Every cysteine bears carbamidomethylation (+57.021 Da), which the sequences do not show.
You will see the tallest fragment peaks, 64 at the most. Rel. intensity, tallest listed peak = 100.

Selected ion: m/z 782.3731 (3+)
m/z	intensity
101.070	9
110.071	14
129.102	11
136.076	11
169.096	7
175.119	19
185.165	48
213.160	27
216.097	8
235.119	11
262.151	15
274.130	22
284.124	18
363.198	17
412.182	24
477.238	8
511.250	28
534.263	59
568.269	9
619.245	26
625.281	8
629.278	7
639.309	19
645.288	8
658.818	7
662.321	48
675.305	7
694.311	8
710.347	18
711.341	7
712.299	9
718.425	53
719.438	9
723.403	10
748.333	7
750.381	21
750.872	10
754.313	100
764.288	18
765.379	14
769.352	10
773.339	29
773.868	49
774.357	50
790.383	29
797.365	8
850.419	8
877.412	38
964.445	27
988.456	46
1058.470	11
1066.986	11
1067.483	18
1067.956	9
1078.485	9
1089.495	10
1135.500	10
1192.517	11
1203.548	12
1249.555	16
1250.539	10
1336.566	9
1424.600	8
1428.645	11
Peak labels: {"101.070": "imm(Q)", "169.096": "internal PA", "175.119": "y1", "185.165": "a2", "213.160": "b2", "216.097": "internal SQ", "262.151": "y2", "284.124": "internal PAD", "363.198": "y3", "412.182": "internal PADQ", "477.238": "y4", "511.250": "internal PADQV", "534.263": "y5", "568.269": "internal PADQVG", "625.281": "y13²⁺", "645.288": "y6-NH3", "662.321": "y6", "723.403": "b7", "790.383": "y7", "877.412": "y8", "964.445": "y9", "1058.470": "y23-NH3²⁺", "1066.986": "y23²⁺", "1067.483": "y23²⁺ iso1", "1078.485": "y10", "1135.500": "y11", "1192.517": "y12", "1249.555": "y13", "1336.566": "y14"}
First choice: VLPADQVGAASSGGGNSSQQGNTSR
ID confidence: 99%
PTMs: none; Chemical formula: C92H153N33O39; Precursor error: -1.2 ppm; Matched intensity: 45%; Bonds covered: 16 of 24; Protein's organism: Bacteroides intestinalis; Order not shown by the fragments: V1-L2, P3-V7, G8-S11

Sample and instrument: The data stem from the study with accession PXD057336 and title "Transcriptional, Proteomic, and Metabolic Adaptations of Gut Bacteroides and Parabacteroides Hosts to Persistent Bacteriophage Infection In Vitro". The digest was prepared with trypsin. The fragmentation method was HCD, and the measurements were made on Orbitrap Exploris 480.